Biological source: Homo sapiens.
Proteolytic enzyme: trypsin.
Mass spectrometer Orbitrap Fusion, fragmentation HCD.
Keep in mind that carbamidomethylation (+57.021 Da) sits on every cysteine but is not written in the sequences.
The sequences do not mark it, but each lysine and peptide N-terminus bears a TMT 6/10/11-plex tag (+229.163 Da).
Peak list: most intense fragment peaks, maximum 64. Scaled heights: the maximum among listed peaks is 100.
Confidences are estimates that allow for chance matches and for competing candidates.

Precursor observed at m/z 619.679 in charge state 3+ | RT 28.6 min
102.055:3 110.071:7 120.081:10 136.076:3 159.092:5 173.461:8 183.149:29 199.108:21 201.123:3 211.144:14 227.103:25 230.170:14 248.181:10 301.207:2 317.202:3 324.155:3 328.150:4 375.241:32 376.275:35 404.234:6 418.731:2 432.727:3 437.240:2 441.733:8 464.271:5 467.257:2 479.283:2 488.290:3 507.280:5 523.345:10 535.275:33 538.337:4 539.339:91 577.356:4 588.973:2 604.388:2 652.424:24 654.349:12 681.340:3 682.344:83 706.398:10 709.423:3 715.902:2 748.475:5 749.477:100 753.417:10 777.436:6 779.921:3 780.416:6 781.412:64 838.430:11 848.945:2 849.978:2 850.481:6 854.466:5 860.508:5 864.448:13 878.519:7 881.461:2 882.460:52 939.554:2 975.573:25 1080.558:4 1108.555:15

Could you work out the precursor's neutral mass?
The m/z less the proton mass (1.00728), all multiplied by 3, is 1856.015 Da.

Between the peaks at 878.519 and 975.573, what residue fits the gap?
Difference 97.054, in line with proline (P) (residue mass 97.053).

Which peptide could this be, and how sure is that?
SSMFVTPEPIYK
Probability: 0.99
Next best: none in contention

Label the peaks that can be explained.
376.28 y1+, 539.34 y2+, 652.42 y3+, 749.48 y4+, 375.24 y4++, 878.52 y5+, 975.57 y6+, 488.29 y6++, 317.20 b1+, 404.23 b2+, 535.28 b3+, 682.34 b4+, 781.41 b5+, 882.46 b6+, 1108.56 b8+, 860.51 y5-H2O+, 479.28 y6-H2O++, 864.45 b6-H2O+, 507.28 a3+, 654.35 a4+, 753.42 a5+, 854.47 a6+, 1080.56 a8+, 183.15 internal PI-CO, 199.11 internal TP, 201.12 internal VT, 211.14 internal PI, 227.10 internal PE, 324.16 internal PEP, 328.15 internal TPE, 437.24 internal PEPI, 102.06 immonium E, 120.08 immonium F, 136.08 immonium Y, 230.17 cleaved tag

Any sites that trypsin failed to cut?
Count: 0.

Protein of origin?
Isoform 7 of Septin-4 (SEPTIN4, O43236-7), residues 362 to 373 (other genes whose proteins hold it: 1).

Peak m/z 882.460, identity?
m/z 882.460 is identified as b6+, representing the first 6 residues (SSMFVT), charge 1+.